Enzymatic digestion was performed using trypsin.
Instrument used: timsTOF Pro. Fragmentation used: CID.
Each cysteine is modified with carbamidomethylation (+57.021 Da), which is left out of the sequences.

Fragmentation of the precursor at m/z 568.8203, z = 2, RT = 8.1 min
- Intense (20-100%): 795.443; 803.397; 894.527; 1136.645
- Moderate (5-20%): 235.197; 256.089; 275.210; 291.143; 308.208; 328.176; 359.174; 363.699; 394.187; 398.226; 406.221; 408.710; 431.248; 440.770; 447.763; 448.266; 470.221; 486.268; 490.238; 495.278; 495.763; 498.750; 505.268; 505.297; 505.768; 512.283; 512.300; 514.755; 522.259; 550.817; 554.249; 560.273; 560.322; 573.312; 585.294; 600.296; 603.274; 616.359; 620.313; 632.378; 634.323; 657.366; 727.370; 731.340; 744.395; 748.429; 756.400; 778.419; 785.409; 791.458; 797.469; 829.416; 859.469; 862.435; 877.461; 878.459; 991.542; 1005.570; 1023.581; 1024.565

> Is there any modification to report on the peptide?
No.

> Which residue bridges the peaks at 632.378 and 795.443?
They sit 163.065 apart, and that matches tyrosine (Y) (residue mass 163.063).

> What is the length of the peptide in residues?
Number of residues: 9.

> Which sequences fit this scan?
IEVYNKDKK
Estimated probability: 0.99

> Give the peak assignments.
y2 +KK at 275.210, y5 +NKD at 632.378, y6 +Y at 795.443, y6^2+ at 398.226, y7 +V at 894.527, y7^2+ at 447.763, y8^2+ +E at 512.283, b4 at 505.268, b7 +NKD at 862.435, b8^2+ +K at 495.763, y6-17 at 778.419, prec at 1136.645

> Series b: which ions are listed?
b4, b7 and b8.